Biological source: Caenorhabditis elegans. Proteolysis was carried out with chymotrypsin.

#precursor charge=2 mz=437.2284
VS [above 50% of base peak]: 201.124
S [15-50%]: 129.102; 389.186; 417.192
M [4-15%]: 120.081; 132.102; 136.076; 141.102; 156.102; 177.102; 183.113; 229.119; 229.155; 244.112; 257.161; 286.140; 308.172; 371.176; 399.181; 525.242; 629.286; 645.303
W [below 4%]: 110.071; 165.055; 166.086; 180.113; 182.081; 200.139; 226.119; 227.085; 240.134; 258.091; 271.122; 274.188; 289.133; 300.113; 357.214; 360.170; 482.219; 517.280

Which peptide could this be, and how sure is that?
DLGAKC[Carbamidomethyl]PL [secure]

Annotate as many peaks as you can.
y1 = 132.102 | y2 = 229.155 | y3 = 389.186 | y4 = 517.280 | b2 = 229.119 | b3 = 286.140 | b6 = 645.303 | y3-H2O = 371.176 | a2 = 201.124 | int AK = 200.139 | int GAK = 257.161 | int C[Carbamidomethyl]P = 258.091 | int KC[Carbamidomethyl] = 289.133 | int AKC[Carbamidomethyl] = 360.170 | int GAKC[Carbamidomethyl] = 417.192

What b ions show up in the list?
b2, b3 and b6.

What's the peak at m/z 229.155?
The identity of the m/z 229.155 peak is y2: the last 2 residues (PL), charge 1+.

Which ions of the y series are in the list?
y1, y2, y3 and y4.